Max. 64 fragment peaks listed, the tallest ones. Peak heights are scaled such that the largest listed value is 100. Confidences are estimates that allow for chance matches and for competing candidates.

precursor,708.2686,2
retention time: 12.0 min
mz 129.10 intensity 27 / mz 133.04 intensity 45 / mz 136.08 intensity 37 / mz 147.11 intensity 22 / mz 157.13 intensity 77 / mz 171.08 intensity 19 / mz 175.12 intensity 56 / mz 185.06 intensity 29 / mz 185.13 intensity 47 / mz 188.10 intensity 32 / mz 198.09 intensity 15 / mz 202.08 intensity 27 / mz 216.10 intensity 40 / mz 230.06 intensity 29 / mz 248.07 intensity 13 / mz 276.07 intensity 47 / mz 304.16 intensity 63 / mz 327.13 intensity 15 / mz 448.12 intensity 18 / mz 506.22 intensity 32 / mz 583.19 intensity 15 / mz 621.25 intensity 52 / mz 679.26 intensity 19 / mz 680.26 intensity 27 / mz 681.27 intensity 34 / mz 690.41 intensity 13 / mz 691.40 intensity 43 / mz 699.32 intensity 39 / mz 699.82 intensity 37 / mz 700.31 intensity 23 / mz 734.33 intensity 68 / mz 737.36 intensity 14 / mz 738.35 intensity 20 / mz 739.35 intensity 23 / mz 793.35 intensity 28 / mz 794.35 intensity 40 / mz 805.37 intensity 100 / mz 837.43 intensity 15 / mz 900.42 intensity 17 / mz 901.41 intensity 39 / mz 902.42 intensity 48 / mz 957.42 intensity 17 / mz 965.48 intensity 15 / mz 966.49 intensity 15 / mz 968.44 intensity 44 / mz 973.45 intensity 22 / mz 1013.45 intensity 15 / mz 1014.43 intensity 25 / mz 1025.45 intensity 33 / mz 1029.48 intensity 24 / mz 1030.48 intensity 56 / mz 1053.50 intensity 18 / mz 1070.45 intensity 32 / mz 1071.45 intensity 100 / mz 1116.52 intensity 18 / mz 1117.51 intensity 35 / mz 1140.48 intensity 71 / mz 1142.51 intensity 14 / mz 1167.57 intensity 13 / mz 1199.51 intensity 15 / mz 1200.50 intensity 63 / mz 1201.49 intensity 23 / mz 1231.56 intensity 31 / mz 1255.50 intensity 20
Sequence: C(cam)DN(deam)GYALDSDER
Confidence: strong, 90%
Calculated monoisotopic mass: 1414.5307 Da; Backbone bonds with an ion: 10 of 11; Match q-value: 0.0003; Neutral mass: 1414.523 Da; Residues whose order the peaks leave open: S9-D10
Ion assignments: 175.12 y1; 304.16 y2; 506.22 y4; 621.25 y5; 734.33 y6; 805.37 y7; 968.44 y8; 1025.45 y9; 1140.48 y10; 1255.50 y11; 276.07 b2; 448.12 b4; 133.04 a1; 248.07 a2; 136.08 imm. Y

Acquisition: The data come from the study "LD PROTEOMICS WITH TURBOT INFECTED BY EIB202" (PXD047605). Organism(s): Scophthalmus maximus. Conditions of this sample: material: liver lipid droplets; time: 48 hours post-injection; treatment: PBS injection (control). Peptides were generated by digestion with trypsin. Which instrument and fragmentation? Q Exactive HF and HCD.